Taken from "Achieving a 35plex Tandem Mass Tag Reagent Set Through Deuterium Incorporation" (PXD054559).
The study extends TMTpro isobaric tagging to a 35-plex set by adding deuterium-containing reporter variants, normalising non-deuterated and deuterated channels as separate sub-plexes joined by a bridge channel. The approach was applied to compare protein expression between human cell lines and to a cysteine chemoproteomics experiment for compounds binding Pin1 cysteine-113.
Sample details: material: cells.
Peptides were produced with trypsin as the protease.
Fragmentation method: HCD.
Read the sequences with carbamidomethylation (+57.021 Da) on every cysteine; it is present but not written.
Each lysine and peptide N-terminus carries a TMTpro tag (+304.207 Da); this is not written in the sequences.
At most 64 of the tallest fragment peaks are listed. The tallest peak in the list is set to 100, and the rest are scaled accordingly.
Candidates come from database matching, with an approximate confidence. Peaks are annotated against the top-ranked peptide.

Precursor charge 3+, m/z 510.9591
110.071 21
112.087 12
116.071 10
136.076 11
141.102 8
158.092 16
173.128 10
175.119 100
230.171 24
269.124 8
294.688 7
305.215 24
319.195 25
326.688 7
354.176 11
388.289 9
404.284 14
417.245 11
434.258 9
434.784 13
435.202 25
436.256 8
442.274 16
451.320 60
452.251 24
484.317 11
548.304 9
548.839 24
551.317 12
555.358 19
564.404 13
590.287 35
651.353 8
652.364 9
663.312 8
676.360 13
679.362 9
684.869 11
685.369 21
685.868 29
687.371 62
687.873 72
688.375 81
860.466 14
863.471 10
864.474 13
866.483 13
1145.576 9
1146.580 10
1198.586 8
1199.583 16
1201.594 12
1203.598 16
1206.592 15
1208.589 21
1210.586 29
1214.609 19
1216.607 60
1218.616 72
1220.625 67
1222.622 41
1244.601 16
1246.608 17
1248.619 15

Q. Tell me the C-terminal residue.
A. The residue is arginine (R).

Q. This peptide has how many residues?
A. 7 residues in total.

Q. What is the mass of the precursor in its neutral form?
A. M = (m/z − 1.00728) × 3 = 1529.855 Da.

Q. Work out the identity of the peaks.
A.
175.12 → y1 +R
435.20 → y3 +ME
663.31 → y5 +VE
436.26 → b1 +M
434.78 → b2 2+ +K
484.32 → b3 2+ +V
548.84 → b4 2+ +E
158.09 → y1-NH3
112.09 → immonium R-NH3
305.22 → cleaved tag

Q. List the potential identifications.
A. MKVEMER
Certainty: 95%
Could also be: none found

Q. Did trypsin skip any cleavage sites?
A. 1 missed, following K2.

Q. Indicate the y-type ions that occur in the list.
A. y1, y3 and y5.

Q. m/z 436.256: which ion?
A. m/z 436.256 is due to b1, that is, the first residue (M), charge 1+.